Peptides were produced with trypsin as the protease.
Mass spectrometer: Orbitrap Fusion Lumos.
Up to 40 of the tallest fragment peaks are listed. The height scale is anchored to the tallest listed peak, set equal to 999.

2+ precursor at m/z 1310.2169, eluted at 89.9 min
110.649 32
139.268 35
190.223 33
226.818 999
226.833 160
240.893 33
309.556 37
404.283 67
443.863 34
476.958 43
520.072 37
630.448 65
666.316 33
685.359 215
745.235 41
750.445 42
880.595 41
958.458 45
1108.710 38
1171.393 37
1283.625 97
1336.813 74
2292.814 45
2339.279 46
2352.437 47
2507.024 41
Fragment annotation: {"404.28": "b1", "630.45": "b3", "685.36": "y6", "880.60": "b5", "958.46": "y9", "1108.71": "b7", "1283.63": "y12", "1336.81": "b9"}
Candidate sequences:
* (+304.21)-VLLHLIDIDPIDGTDPVENAR (confidence 90%)
PTMs: a TMTpro tag on the N-terminus
Elemental formula: C110[13C]7H192N28[15N]2O37
Monoisotopic mass: 2618.4240 Da
Precursor mass error: -1.8 ppm
Intensity explained: 27%
Bond coverage: 7 of 20
Observed mass: 2618.419 Da